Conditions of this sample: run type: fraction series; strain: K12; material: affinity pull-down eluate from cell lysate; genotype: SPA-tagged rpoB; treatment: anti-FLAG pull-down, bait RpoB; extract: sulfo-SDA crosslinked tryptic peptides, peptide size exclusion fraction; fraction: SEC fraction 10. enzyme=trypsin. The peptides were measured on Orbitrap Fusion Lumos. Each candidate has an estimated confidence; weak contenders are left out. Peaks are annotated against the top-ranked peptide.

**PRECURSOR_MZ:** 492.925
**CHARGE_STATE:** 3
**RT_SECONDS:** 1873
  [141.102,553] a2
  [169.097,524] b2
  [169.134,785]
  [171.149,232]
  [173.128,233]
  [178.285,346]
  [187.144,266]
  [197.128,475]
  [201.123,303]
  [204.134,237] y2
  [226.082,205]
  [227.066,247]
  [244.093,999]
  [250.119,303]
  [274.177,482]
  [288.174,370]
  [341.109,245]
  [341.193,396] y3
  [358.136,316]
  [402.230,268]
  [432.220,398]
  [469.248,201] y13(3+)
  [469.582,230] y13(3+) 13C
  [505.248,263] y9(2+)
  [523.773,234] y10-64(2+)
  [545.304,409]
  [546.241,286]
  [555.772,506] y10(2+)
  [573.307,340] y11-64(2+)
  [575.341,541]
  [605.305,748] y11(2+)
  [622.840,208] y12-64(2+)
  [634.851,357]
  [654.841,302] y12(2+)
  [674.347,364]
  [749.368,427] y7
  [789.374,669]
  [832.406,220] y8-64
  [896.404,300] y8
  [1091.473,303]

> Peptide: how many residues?
14 residues.

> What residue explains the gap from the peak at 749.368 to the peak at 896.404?
For a gap of 147.036, the match is methionine (M) with oxidation, with residue mass 147.035.

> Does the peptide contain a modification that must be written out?
Yes, as follows: oxidation on M7.

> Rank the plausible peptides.
1. APVVTIM[Oxidation]GHVDHGK | firm, 99%